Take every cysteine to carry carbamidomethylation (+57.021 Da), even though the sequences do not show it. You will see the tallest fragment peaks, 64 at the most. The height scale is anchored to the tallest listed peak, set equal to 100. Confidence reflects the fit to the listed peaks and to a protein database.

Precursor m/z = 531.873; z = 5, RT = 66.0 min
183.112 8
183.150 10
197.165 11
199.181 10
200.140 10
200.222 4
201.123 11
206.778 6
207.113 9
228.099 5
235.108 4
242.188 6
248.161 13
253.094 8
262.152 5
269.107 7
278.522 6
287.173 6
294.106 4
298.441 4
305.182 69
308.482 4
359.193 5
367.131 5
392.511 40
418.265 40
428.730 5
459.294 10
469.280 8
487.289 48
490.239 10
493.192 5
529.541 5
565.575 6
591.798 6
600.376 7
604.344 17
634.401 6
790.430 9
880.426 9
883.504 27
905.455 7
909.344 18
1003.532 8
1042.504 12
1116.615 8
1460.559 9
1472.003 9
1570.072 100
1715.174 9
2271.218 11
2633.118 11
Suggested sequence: KLSSALSAAKSVSDHMHDWWLGTK
How sure: 90%
Close rivals: none in contention
Matched intensity: 39%
Backbone bonds with an ion: 10 of 23
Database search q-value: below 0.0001
Protein: Malate dehydrogenase (G4V7Z7)
Order not shown by the fragments: K1-L2, S3-A5, S7-M16, T23-K24
Marked peaks: 305.182 = y3 | 487.289 = b5 | 418.265 = y4 | 604.344 = y5 | 248.161 = y2 | 1042.504 = y8 | 201.123 = y4-17^2 | 459.294 = a5 | 790.430 = y6 | 469.280 = b5-18 | 600.376 = b6 | 905.455 = y7 | 242.188 = b2 | 287.173 = y3-18 | 359.193 = internal-LSSA

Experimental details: Origin (species): Schistosoma mansoni. Sample details: material: esophageal fragment; time: adult, 45 days after mouse infection. The peptides result from digestion with trypsin.